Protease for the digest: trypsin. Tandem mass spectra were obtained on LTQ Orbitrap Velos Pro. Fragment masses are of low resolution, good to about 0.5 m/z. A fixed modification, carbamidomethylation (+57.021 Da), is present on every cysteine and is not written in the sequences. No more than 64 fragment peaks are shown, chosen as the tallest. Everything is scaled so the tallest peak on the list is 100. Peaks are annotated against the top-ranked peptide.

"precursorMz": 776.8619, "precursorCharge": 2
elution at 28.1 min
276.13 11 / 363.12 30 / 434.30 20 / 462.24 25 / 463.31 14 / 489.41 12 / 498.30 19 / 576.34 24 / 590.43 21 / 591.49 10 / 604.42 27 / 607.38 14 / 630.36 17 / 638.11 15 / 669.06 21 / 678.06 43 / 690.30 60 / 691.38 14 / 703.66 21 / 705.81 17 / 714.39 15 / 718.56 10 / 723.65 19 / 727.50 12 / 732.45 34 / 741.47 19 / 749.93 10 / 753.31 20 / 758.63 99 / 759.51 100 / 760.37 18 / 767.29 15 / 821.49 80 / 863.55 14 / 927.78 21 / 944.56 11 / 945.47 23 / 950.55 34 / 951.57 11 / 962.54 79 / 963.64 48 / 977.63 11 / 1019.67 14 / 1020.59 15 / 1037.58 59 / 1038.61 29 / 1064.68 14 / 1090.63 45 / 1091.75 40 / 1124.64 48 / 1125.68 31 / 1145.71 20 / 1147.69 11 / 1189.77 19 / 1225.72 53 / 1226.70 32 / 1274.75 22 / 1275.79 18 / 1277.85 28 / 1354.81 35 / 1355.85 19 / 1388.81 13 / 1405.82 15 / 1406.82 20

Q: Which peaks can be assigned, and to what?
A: {"y2": 276.13, "y4": 489.41, "b5-H2O": 498.30, "y5": 576.34, "y12^2": 678.06, "y6": 690.30, "y6 M+1": 691.38, "b7-H2O": 714.39, "y13^2": 727.50, "b7": 732.45, "y7": 821.49, "b8": 863.55, "y8": 950.55, "y8 M+1": 951.57, "b9": 977.63, "y9-NH3": 1020.59, "y9": 1037.58, "y9 M+1": 1038.61, "b10": 1064.68, "y10": 1124.64, "y10 M+1": 1125.68, "y11": 1225.72, "y11 M+1": 1226.70, "b12": 1277.85, "y12": 1354.81, "y12 M+1": 1355.85, "b13-H2O": 1388.81, "b13": 1406.82}

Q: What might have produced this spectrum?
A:
1) VVETSSEMNSNVEK (99%)

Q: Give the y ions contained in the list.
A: y2, y4, y5, y6, y7, y8, y9, y10, y11, y12 and y13.

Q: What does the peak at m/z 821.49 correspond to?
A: m/z 821.49 is labelled y7, which refers to the last 7 residues (MNSNVEK), charge 1+.

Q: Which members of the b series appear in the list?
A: b7, b8, b9, b10, b12 and b13.

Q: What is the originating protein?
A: Small ribosomal subunit protein uS5 (rpsE, Q6MSP2, Mycoplasma mycoides), residues 7 to 20.